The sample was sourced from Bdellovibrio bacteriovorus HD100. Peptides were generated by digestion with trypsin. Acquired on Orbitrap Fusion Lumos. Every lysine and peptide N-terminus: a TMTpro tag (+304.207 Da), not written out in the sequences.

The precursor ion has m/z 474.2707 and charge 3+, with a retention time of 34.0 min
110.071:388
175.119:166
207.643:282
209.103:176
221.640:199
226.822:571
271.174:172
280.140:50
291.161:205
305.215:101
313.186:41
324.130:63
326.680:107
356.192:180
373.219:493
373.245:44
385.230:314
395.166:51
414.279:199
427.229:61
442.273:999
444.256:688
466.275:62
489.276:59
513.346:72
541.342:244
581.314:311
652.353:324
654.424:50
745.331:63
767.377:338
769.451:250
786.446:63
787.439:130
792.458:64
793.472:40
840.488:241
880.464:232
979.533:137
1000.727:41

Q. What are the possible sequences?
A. {"HVLDAHAPTR": "99%"}

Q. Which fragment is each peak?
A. [(110.071, "imm. H"), (175.119, "y1"), (209.103, "int. AH"), (221.640, "b1²⁺"), (271.174, "b2²⁺"), (280.140, "int. AHA"), (291.161, "y5²⁺"), (305.215, "tag ion"), (324.130, "int. DAH"), (326.680, "y6²⁺"), (356.192, "y3-NH3"), (373.219, "y3"), (385.230, "b4²⁺"), (395.166, "int. DAHA"), (414.279, "a1"), (427.229, "y4-NH3"), (442.273, "b1"), (444.256, "y4"), (489.276, "b6²⁺"), (513.346, "a2"), (541.342, "b2"), (581.314, "y5"), (652.353, "y6"), (654.424, "b3"), (767.377, "y7"), (769.451, "b4"), (840.488, "b5"), (880.464, "y8"), (979.533, "y9")]